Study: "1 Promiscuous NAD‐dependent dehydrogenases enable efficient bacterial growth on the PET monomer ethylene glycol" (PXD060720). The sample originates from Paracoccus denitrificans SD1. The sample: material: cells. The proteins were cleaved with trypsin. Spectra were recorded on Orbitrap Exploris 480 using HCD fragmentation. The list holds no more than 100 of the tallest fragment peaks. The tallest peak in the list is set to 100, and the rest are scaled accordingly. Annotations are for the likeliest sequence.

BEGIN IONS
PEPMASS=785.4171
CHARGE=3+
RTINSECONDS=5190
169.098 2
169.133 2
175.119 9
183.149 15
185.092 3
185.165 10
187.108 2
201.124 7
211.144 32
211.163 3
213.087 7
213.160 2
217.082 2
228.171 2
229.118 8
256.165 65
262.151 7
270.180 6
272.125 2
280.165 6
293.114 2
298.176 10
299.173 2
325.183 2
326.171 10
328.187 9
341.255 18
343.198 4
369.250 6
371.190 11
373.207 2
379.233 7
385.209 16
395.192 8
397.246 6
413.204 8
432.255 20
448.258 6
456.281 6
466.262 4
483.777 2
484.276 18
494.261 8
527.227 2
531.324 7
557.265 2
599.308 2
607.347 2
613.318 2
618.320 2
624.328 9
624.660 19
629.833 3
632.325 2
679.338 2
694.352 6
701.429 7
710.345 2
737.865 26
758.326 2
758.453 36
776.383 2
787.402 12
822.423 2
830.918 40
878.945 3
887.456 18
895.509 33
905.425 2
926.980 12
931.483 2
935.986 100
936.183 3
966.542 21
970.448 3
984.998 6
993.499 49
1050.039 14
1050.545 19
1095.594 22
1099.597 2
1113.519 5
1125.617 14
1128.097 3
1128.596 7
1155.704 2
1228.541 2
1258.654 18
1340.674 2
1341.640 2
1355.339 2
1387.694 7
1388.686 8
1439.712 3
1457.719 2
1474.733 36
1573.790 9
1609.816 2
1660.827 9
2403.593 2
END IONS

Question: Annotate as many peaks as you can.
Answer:
175.119	y1
262.151	y2
432.255	y4
531.324	y5
701.429	y7
758.453	y8
895.509	y9
448.258	y9^2+
966.542	y10
483.777	y10^2+
1095.594	y11
1258.654	y12
629.833	y12^2+
1387.694	y13
694.352	y13^2+
1474.733	y14
737.865	y14^2+
1573.790	y15
787.402	y15^2+
1660.827	y16
830.918	y16^2+
887.456	y17^2+
935.986	y18^2+
993.499	y19^2+
1050.039	y20^2+
1128.097	y22^2+
256.165	b3
369.250	b4
484.276	b5
1388.686	b13
878.945	y17-NH3^2+
926.980	y18-H2O^2+
466.262	b5-H2O
228.171	a3
341.255	a4
456.281	a5
169.098	internal-SV-H2O
183.149	internal-PL-CO
185.092	internal-DP-CO
185.165	internal-VI-CO
187.108	internal-SV
201.124	internal-LS
211.144	internal-PL
213.087	internal-DP
213.160	internal-VI
217.082	internal-SE
229.118	internal-ID
270.180	internal-GVI
280.165	internal-PLS-H2O
293.114	internal-EY
298.176	internal-PLS
326.171	internal-IDP
328.187	internal-VID
385.209	internal-GVID
397.246	internal-PLSV
413.204	internal-DPLS
613.318	internal-PLSVSE
1050.545	y20^2+ isotope
1128.596	y22^2+ isotope

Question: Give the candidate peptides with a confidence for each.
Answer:
- VGVIDPLSVSEYEAHGGLVGLSR: near certain, 99%

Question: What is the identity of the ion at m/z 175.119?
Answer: m/z 175.119 is identified as y1, representing the last residue (R), charge 1+.

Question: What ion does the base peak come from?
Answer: m/z 935.986: y18^2+, the last 18 residues (PLSVSEYEAHGGLVGLSR), charge 2+.

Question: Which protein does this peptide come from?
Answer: Formate dehydrogenase beta subunit (Pden_2857, A1B5Z7), residues 100 to 122.

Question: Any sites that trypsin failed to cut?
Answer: None.